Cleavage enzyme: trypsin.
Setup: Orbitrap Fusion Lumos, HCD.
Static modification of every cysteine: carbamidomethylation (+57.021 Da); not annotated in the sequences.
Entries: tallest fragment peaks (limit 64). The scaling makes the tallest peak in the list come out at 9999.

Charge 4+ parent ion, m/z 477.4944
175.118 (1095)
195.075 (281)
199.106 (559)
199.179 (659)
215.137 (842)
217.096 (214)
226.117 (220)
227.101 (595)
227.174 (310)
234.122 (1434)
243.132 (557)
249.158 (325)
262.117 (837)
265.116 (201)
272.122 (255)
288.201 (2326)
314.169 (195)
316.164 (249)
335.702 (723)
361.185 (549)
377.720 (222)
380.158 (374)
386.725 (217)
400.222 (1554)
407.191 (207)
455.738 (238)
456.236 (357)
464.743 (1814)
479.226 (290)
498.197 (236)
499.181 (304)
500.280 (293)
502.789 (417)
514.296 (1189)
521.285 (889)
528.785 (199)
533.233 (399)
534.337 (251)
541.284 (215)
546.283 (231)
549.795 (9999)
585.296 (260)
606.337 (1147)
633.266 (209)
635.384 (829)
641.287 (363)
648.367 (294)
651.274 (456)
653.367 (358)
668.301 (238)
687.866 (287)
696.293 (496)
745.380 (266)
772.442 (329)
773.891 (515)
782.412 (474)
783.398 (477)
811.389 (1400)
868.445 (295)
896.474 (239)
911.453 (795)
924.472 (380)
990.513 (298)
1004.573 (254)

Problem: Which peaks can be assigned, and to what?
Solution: y1 (175.118); y2 (288.201); y4 (514.296); y5++ (335.702); y6++ (400.222); y7++ (464.743); y8++ (521.285); y9++ (549.795); y10++ (606.337); y11++ (687.866); y12++ (745.380); y13++ (773.891); b2 (262.117); b3 (361.185); b5 (533.233); b6 (696.293); y5-NH3 (653.367); y6-NH3 (782.412); y7-NH3 (911.453); y7-H2O++ (455.738); y9-NH3++ (541.284); a2 (234.122); a6 (668.301); int PE-CO (199.106); int LE-CO (215.137); int PE (227.101); int LE (243.132); int VGD (272.122)

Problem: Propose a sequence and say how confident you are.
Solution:
  NFVGDYLGLEERPELR - very high

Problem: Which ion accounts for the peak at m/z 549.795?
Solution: Ion: y9++. m/z: 549.795. Corresponds to the last 9 residues (GLEERPELR), charge 2+.